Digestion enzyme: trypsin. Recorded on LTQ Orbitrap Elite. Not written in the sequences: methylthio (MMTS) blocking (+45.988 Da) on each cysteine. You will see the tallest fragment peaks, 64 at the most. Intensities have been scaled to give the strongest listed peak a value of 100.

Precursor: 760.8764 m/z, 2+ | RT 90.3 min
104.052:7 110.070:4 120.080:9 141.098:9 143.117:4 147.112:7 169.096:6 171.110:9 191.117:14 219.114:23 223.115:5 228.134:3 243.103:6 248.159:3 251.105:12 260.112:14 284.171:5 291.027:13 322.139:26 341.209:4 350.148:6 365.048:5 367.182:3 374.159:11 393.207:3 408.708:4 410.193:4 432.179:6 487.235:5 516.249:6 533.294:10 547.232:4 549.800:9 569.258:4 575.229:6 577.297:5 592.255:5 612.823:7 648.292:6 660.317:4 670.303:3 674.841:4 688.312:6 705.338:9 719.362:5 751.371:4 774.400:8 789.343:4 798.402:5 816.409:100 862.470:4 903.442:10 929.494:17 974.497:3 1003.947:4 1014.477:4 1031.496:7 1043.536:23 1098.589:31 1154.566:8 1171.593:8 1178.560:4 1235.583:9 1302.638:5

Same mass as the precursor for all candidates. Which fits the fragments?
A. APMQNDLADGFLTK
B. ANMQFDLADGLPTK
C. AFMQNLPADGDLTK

C

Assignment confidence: almost certain
Fragment ions:
- imm M, 104.052
- imm F, 120.080
- y1, 147.112
- PA internal, 169.096
- a2, 191.117
- b2, 219.114
- NL internal, 228.134
- y2, 248.159
- y8^2+, 408.708
- MQNL internal, 487.235
- y5, 533.294
- PADGDL internal, 569.258
- b5-NH3, 575.229
- y11-H2O^2+, 577.297
- b5, 592.255
- b6-NH3, 688.312
- b6, 705.338
- y7, 719.362
- y8-H2O, 798.402
- y8, 816.409
- y9, 929.494
- y10, 1043.536
- y11-NH3, 1154.566
- y11, 1171.593
- y12, 1302.638